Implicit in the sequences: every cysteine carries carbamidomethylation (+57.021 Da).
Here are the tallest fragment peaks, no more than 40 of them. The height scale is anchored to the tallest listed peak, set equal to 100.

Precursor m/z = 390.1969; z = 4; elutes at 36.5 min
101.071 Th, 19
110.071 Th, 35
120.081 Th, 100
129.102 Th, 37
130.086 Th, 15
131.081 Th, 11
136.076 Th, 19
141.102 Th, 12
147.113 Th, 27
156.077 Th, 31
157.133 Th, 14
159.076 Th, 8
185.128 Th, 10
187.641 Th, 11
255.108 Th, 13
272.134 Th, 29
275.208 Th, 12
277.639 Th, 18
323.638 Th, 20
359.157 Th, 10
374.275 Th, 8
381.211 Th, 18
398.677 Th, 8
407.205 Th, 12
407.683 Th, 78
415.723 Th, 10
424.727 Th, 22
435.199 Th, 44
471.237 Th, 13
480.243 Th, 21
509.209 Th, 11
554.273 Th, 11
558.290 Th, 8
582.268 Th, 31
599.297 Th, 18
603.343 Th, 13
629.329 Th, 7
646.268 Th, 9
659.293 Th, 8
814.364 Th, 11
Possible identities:
1. DRYFQSGTNDVKK, almost certain
Bond coverage: 9 of 12
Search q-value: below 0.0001
Source protein: Inosine-5'-monophosphate dehydrogenase (guaB, A0A139LT80)
Order not shown by the fragments: D1-R2, G7-T8, N9-D10
Fragment annotation: 101.071 [imm Q], 120.081 [imm F], 129.102 [y1-18], 130.086 [y1-17], 131.081 [internal GT-28], 136.076 [imm Y], 147.113 [y1], 159.076 [internal GT], 187.641 [y3^2], 255.108 [b2-17], 272.134 [b2], 275.208 [y2], 374.275 [y3], 381.211 [y7^2], 407.205 [a3], 415.723 [y8-18^2], 424.727 [y8^2], 435.199 [b3], 480.243 [y9-17^2], 554.273 [a4], 582.268 [b4], 603.343 [y5]
Further peaks fit a co-eluting peptide: LASATNAIPAHSHEH (4+, m/z 389.70): 156.077 [y1], 185.128 [b2], 509.209 [y4], 558.290 [b6], 629.329 [b7], 646.268 [y5], 814.364 [y7]

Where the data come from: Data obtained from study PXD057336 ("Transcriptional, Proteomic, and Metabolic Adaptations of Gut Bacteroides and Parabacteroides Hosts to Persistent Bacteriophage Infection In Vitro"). Protease: trypsin. Measured on Orbitrap Exploris 480 (HCD).